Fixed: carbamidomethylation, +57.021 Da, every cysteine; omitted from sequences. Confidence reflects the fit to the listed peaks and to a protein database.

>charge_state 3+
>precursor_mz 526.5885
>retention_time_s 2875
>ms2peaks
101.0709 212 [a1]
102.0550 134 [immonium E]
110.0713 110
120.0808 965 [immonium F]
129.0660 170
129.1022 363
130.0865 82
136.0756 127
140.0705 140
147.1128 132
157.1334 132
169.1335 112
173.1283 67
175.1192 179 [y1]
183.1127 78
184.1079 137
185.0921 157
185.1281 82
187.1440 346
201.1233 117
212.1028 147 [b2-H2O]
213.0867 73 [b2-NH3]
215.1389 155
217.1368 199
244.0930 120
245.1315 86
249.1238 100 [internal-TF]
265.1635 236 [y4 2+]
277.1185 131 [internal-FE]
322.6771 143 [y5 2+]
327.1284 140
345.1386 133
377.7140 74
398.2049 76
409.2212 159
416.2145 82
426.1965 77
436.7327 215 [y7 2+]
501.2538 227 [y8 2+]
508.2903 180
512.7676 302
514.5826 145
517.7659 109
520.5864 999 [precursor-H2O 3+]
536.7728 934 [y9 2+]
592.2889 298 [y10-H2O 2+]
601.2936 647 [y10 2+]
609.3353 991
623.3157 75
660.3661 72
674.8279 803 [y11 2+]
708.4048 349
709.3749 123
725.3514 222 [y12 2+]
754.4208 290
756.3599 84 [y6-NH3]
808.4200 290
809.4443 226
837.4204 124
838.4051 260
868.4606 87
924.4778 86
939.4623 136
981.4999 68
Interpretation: QTFEAEVEDRTPR
Confidence: 99%
Could also be: none found
Modifications: none; Formula: C66H104N20O25; Monoisotopic mass: 1576.7481 Da; Share of listed intensity explained: 47%; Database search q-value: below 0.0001; Observed mass: 1576.744 Da
Probably co-isolated: AGDTVTVAYR [z=2] - 129.07 (b2), 244.09 (b3), 345.14 (b4), 409.22 (y3), 508.29 (y4), 609.34 (y5), 708.40 (y6), 924.48 (y8), 981.50 (y9)

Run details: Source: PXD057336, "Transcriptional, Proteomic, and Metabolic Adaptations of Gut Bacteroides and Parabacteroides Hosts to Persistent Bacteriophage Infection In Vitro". Proteolysis was carried out with trypsin. Fragmentation by HCD; spectra measured on Orbitrap Exploris 480.